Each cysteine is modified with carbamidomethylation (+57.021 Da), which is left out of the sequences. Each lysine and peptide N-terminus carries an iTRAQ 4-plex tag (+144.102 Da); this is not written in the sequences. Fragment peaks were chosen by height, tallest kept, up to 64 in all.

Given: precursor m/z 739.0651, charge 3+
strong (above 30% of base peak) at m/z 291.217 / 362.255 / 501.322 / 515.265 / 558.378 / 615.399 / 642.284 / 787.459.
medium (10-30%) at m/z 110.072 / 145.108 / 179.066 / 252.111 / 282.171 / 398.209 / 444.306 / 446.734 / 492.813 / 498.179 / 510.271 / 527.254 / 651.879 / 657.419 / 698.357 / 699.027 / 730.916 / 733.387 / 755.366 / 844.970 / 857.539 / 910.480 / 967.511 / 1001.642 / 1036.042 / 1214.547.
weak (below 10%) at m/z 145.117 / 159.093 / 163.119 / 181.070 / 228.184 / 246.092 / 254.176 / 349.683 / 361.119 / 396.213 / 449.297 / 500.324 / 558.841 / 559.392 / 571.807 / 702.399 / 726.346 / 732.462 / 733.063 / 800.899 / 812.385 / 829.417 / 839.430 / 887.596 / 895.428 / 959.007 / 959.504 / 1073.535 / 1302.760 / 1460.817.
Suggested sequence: HNMDIGTWDNKGPVAK
Match confidence: secure, 99%
Mods: only the fixed ones
Elemental formula: C89[13C]9H155N26[15N]3O27S
Calculated monoisotopic mass: 2214.1581 Da
Error: +6.9 ppm
Matched intensity: 71%
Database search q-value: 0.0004
Observed mass: 2214.173 Da
Residues whose order the peaks leave open: P13-V14
Assigned peaks: y7++ 501.322, y5+ 615.399, b4+ 642.284, y1+ 291.217, y2+ 362.255, y12++ 787.459, y4+ 558.378, y11++ 730.916, intact tag 145.108, immonium H 110.072, y14++ 910.480, b1+ 282.171, y6++ 444.306, y7+ 1001.642, y15++ 967.511, b5+ 755.366, precursor-NH3+++ 733.387, y9++ 651.879, y7-NH3++ 492.813, y13++ 844.970, b3+ 527.254, b9+ 1214.547, b2+ 396.213, y6+ 887.596, y8++ 558.841, y10++ 702.399, y15-NH3++ iso1 959.504, b12++ 829.417, b7-H2O+ 895.428, internal NM 246.092, b11++ 800.899, internal NMD 361.119, precursor-H2O+++ 733.063, immonium W 159.093, y11+ 1460.817, y9+ 1302.760, a1+ 254.176, y15-NH3++ 959.007, b6+ 812.385

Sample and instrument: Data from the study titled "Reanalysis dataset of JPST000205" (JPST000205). The sample comes from Homo sapiens. iTRAQ 4-plex labelled peptides from HCT116 clones, SCX fractionation, reversed-phase LC-MS/MS on LTQ Orbitrap Velos with HCD (and CID) fragmentation. Experimental condition: strain: HCT116; material: cells; health: colorectal cancer; itraq mix: metastatic clone (116, 117) vs non-metastatic parent clone (114, 115). The peptides result from digestion with trypsin. Data acquired on LTQ Orbitrap Velos.